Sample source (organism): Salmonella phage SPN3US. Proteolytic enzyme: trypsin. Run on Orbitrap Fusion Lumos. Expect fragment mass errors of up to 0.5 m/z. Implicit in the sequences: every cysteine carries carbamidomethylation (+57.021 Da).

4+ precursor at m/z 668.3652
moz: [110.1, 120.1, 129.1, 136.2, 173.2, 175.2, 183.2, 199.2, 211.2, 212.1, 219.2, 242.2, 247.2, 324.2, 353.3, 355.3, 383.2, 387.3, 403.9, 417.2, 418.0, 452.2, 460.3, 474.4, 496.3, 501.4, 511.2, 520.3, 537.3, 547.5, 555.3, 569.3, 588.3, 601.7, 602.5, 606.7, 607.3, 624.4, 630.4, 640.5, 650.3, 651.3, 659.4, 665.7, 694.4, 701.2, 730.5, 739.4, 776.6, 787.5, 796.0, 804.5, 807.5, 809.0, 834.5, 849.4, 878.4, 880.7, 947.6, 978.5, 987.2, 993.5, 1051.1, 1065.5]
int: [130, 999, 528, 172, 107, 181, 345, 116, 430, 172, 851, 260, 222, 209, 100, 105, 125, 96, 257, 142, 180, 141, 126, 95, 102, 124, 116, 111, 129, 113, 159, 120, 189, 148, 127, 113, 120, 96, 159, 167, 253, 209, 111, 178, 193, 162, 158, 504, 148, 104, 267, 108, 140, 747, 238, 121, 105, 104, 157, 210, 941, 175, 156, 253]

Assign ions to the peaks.
175.2 = y1 +R; 387.3 = y3 +LV; 501.4 = y4 +N; 588.3 = y5 +S; 849.4 = y7 +NF; 978.5 = y8 +E; 1065.5 = y9 +S; 630.4 = y11++ +GH; 665.7 = y12++ +A; 739.4 = y13++ +F; 796.0 = y14++ +L; 987.2 = y18++; 1051.1 = y19++ +K; 809.0 = y22+++ +PLL; 247.2 = b2 +FV; 219.2 = a2; 110.1 = Imm-H; 120.1 = Imm-F

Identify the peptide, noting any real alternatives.
  FVPLLKPDGLLFAGHSENFSNLVR [0.99]

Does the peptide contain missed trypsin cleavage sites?
No missed cleavages.

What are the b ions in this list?
b2.